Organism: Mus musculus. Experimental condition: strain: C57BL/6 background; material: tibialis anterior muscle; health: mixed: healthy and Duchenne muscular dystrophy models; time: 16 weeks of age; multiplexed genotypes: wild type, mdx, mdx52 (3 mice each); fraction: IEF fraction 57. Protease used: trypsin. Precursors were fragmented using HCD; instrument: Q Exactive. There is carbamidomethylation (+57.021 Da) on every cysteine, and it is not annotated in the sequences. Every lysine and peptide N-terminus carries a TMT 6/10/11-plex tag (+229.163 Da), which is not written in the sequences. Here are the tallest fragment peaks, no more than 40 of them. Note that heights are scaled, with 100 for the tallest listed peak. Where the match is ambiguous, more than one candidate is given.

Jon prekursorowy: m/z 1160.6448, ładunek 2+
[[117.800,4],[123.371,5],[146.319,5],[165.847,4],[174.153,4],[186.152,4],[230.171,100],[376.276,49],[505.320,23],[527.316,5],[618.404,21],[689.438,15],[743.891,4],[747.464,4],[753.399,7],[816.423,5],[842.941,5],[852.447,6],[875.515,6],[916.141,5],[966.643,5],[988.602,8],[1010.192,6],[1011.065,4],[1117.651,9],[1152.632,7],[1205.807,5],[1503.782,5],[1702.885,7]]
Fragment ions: y1+ 376.276 | y2+ 505.320 | y3+ 618.404 | y4+ 689.438 | b2+ 747.464 | b3+ 875.515 | b4+ 988.602 | b5+ 1117.651 | b8+ 1503.782 | b9++ 816.423 | b10+ 1702.885 | b8-NH3++ 743.891 | b10-H2O++ 842.941 | tag ion 230.171
Ranked matches:
  CKQLEEEQQALQ(+0.98)K (0.99)
PTMs: deamidation on Q12 | Chemical formula: C91[13C]12H173N22[15N]3O32S | Calculated monoisotopic mass: 2319.2713 Da | Precursor error: +1.6 ppm | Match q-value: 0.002 | From protein: Tropomyosin beta chain (Tpm2, P58774) | Position in protein: 36-48 | Taxon: Mus musculus | Neutral mass: 2319.275 Da | Order not fixed by the main ion series: C1-K2, E6-Q8